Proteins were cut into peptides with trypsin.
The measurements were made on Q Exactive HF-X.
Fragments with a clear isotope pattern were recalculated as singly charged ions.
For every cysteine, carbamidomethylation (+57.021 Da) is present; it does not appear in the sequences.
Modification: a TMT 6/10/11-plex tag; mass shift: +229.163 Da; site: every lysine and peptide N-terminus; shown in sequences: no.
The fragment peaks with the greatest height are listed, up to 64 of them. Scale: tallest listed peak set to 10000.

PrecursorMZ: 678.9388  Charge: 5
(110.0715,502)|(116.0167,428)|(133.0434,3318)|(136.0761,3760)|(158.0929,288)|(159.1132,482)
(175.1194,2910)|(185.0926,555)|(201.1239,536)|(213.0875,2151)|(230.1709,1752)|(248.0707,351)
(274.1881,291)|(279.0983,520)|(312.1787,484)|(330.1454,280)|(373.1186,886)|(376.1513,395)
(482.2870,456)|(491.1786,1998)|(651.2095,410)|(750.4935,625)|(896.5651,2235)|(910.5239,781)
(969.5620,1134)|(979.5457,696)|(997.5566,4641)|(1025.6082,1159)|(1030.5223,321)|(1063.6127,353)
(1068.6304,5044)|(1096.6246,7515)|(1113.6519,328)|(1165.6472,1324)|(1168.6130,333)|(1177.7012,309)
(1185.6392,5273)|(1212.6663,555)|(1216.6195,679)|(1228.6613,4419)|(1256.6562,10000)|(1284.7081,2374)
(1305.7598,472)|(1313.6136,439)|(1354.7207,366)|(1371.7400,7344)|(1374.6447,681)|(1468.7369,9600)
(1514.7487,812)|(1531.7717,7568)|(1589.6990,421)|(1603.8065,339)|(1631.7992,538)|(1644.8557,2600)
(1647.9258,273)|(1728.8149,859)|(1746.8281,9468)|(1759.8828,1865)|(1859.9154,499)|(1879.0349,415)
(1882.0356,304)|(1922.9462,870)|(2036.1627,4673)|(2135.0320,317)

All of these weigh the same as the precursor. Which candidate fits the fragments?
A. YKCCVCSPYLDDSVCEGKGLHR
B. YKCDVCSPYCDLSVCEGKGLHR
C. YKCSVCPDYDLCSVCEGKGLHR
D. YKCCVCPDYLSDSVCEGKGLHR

It is C, YKCSVCPDYDLCSVCEGKGLHR.

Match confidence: 0.99
Ions assigned: 1256.6562: b6; 1468.7369: b8; 1746.8281: b10; 1531.7717: y11; 1096.6246: b5; 1371.7400: y10; 1185.6392: y8; 1068.6304: a5; 997.5566: b4; 1228.6613: a6; 136.0761: Imm-Y; 133.0434: Imm-C(cam); 175.1194: y1; 1644.8557: y12; 1284.7081: y9; 896.5651: y6; 213.0875: int PD; 491.1786: int PDYD; 1759.8828: y13; 230.1709: whole tag; 1025.6082: y7; 969.5620: a4; 373.1186: int CPD; 1922.9462: y14; 1728.8149: b10-H2O; 1514.7487: y11-NH3; 910.5239: b3; 979.5457: b4-H2O; 750.4935: b2; 185.0926: int PD-CO; 1631.7992: b9; 279.0983: int DY; 110.0715: Imm-H; 1859.9154: b11; 312.1787: y2; 482.2870: y4; 376.1513: int PDY; 1354.7207: y10-NH3; 248.0707: int CS; 1603.8065: a9; 1168.6130: y8-NH3; 2135.0320: y16; 158.0929: y1-NH3